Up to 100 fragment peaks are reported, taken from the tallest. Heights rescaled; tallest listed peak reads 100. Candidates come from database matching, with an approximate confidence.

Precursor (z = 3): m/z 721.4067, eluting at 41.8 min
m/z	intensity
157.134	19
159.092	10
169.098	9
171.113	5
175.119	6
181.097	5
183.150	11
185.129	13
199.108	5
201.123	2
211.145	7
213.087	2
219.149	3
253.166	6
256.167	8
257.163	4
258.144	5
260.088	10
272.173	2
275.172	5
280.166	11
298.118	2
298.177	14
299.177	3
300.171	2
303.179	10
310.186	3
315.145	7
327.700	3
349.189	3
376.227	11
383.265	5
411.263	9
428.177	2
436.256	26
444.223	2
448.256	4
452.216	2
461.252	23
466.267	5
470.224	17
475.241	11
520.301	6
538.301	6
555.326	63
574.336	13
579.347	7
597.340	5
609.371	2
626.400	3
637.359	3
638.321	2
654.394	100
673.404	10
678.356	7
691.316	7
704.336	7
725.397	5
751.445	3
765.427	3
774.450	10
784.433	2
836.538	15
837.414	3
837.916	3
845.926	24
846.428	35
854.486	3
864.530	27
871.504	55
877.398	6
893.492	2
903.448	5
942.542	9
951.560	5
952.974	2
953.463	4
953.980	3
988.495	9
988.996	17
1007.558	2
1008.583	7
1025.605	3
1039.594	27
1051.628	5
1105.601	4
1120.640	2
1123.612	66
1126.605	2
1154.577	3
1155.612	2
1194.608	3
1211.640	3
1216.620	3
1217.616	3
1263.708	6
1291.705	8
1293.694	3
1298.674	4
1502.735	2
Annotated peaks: 159.092 -> W immonium; 169.098 -> int. PA; 171.113 -> b(1); 181.097 -> int. PT-H2O; 183.150 -> int. PI-CO; 199.108 -> int. PT; 201.123 -> int. IS; 211.145 -> int. PI; 213.087 -> int. DP; 257.163 -> y(2)-H2O; 258.144 -> y(2)-NH3; 260.088 -> int. SGD; 275.172 -> y(2); 280.166 -> int. PIS-H2O; 298.177 -> int. PIS; 300.171 -> int. IW; 310.186 -> b(2)-NH3; 315.145 -> int. WQ; 327.700 -> b(5)++; 376.227 -> b(6)++; 411.263 -> int. PTVI; 436.256 -> y(7)++; 444.223 -> y(3)-NH3; 461.252 -> y(3); 466.267 -> int. PAPTV; 470.224 -> int. PISGD; 520.301 -> y(9)++; 538.301 -> b(4)-NH3; 555.326 -> b(4); 574.336 -> y(4); 579.347 -> int. PAPTVI; 597.340 -> int. PTVIW; 626.400 -> a(5); 654.394 -> b(5); 673.404 -> y(5); 725.397 -> int. PTVIWQ; 751.445 -> b(6); 774.450 -> y(6); 836.538 -> a(7); 864.530 -> b(7); 871.504 -> y(7); 942.542 -> y(8); 951.560 -> b(8); 1008.583 -> b(9); 1039.594 -> y(9); 1105.601 -> b(10)-H2O; 1123.612 -> b(10); 1194.608 -> y(11)-NH3; 1211.640 -> y(11); 1263.708 -> a(12); 1291.705 -> b(12); 1298.674 -> y(12)
Possible sequences:
#1 [Carbamidomethyl]-LRLDVPISGDPAPTVIWQK	strong, 85%
#2 anything else	very weak, 15%
Theoretical neutral mass: 2161.1895 Da
Precursor mass error: +4.0 ppm
Cleavages seen: 15 of 18
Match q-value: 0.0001
Measured neutral mass: 2161.198 Da
Residues the ladder does not order: R2-D4, Q18-K19

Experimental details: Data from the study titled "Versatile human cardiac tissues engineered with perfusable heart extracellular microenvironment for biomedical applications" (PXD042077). Species of origin: Sus scrofa domesticus. Experimental condition: material: decellularized heart extracellular matrix hydrogel. The protease used was trypsin. Mass spectrometer: Q Exactive HF. Fragmentation method: HCD.